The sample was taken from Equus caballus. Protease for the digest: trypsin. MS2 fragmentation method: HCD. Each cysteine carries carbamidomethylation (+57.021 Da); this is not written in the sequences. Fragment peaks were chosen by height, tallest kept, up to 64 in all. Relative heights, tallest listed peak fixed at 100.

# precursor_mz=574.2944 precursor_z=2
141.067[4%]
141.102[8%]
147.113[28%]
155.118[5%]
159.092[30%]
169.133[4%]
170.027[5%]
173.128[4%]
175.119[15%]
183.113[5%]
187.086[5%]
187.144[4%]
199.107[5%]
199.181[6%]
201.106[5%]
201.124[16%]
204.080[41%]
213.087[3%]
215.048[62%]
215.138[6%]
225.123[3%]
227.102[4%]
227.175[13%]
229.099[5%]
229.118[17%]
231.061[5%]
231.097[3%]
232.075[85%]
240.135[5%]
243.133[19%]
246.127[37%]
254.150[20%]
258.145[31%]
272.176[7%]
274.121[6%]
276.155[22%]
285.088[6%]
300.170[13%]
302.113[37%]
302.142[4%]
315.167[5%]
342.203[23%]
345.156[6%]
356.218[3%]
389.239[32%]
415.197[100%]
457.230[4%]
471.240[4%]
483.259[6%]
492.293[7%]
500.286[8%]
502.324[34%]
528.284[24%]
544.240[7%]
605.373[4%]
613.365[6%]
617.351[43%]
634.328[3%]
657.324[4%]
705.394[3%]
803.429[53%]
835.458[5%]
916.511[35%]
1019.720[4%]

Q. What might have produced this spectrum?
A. ACLWDLLEK
Confidence: very strong

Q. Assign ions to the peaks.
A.
147.113	y1
159.092	W immonium
199.181	internal-LL-CO
201.124	internal-DL-CO
204.080	a2
215.138	internal-LE-CO
225.123	internal-LE-H2O
227.175	internal-LL
229.118	internal-DL
232.075	b2
243.133	internal-LE
246.127	internal-CL-CO
258.145	y2-H2O
274.121	internal-CL
276.155	y2
300.170	y5-H2O 2+
302.113	internal-WD
342.203	internal-DLL
345.156	b3
356.218	internal-LLE
389.239	y3
415.197	internal-LWD
502.324	y4
528.284	internal-LWDL
617.351	y5
803.429	y6
916.511	y7

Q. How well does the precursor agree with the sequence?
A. Theory gives m/z 574.2944; the error is then -0.1 ppm.

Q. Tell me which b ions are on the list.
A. b2 and b3.

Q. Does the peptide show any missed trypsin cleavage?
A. No site was missed.

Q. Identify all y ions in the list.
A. y1, y2, y3, y4, y5, y6 and y7.